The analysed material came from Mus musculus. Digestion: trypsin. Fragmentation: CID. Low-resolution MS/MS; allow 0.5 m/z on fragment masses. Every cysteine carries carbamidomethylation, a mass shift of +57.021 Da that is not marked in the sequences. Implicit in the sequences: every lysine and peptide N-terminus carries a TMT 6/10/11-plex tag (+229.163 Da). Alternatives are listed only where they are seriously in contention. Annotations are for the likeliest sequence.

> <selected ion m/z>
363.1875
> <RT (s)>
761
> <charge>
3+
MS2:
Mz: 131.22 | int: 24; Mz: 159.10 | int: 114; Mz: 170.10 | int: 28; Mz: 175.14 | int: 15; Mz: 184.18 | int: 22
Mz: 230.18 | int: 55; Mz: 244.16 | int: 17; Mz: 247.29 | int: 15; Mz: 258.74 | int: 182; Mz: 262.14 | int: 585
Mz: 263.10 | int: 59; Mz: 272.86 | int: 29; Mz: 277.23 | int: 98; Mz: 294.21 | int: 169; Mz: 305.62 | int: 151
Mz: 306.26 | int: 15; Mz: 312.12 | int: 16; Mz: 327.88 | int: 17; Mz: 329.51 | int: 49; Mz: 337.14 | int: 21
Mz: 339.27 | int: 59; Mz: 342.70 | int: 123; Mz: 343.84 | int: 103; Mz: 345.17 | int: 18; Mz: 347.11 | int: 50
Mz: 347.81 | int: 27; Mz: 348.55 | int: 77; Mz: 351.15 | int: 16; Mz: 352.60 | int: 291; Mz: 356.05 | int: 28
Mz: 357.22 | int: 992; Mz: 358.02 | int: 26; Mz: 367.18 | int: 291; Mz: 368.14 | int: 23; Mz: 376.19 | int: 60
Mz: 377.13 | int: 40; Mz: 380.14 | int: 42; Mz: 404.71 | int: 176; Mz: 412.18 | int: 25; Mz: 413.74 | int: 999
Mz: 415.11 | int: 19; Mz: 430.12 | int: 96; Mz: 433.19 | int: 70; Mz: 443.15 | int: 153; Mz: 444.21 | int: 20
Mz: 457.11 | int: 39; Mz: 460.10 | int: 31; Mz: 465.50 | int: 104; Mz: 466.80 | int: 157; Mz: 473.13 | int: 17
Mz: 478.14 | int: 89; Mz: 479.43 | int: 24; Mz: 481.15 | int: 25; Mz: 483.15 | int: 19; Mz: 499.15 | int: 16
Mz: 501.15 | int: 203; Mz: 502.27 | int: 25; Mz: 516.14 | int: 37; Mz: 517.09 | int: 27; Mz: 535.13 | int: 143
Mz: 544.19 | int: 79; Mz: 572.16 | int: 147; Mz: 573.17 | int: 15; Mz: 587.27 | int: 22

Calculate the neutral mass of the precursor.
Result 1086.541 Da; calc: (m/z − 1.00728) × 3.

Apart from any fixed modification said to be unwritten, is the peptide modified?
No modification to report.

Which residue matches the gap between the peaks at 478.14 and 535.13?
Observed 56.99, residue mass 57.02, matched to glycine (G).

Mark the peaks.
- 262.14: y2
- 478.14: y4
- 535.13: y5
- 367.18: b1
- 277.23: b2(2+)
- 305.62: b3(2+)
- 413.74: b5(2+)
- 404.71: b5-H2O(2+)
- 339.27: a1
- 357.22: precursor-H2O(3+)
- 159.10: imm. W
- 368.14: b1 isotope

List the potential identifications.
HWGTDSR 0.98